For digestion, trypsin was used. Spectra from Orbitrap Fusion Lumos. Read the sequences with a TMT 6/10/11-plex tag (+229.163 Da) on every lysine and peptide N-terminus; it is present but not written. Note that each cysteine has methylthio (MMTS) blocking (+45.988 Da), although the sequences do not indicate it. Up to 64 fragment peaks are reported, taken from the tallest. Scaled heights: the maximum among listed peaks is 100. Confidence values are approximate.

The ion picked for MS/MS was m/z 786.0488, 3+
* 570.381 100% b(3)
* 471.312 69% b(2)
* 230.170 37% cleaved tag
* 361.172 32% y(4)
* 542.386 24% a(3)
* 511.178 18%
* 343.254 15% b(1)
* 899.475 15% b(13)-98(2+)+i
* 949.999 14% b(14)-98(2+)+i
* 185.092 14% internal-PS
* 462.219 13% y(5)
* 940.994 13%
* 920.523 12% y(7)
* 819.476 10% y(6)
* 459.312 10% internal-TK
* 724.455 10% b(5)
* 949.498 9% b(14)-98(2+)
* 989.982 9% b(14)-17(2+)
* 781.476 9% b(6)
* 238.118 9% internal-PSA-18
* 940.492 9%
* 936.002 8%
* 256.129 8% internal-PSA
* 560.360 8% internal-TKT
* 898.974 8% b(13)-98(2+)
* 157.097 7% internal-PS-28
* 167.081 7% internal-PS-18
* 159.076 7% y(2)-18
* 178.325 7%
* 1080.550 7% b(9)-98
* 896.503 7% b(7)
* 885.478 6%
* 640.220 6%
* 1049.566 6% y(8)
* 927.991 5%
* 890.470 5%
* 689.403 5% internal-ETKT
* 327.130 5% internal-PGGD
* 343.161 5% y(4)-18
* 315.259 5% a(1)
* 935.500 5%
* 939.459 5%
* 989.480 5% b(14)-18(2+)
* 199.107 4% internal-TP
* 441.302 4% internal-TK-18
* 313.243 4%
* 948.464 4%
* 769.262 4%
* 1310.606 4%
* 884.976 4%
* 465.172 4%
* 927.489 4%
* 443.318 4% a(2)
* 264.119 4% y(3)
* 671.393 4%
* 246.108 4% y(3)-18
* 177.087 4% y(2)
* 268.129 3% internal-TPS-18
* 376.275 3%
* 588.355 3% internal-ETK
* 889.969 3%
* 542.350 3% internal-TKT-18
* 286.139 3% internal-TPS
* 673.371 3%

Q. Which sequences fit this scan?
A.
1) LQVPGGDS(ph)DEETKTPSAS [near certain]